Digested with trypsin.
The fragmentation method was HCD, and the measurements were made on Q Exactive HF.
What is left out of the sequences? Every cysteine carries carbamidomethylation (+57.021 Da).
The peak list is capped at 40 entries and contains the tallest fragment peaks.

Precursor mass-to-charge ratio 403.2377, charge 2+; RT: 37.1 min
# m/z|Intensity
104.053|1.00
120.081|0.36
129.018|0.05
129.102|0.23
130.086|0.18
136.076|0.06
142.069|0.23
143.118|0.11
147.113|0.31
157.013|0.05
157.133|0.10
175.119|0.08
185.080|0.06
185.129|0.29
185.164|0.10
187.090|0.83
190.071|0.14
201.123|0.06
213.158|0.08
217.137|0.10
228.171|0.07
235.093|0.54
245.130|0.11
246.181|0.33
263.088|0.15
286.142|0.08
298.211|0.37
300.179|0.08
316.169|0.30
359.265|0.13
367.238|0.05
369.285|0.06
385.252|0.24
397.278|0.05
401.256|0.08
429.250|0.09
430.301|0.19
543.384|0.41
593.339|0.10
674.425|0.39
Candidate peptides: {"MMLALVK": "firm, 99%"}
Modified residues: none | Residues whose order the peaks leave open: none
Annotation:
104.05 imm. M
129.10 y1-H2O
130.09 y1-NH3
147.11 y1
157.13 LA-CO internal
185.13 LA internal
185.16 LV-CO internal
213.16 LV internal
217.14 ML-CO internal
228.17 y2-H2O
235.09 a2
245.13 ML internal
246.18 y2
263.09 b2
298.21 LAL internal
316.17 MLA internal
359.27 y3
397.28 LALV internal
429.25 MLAL internal
430.30 y4
543.38 y5
674.43 y6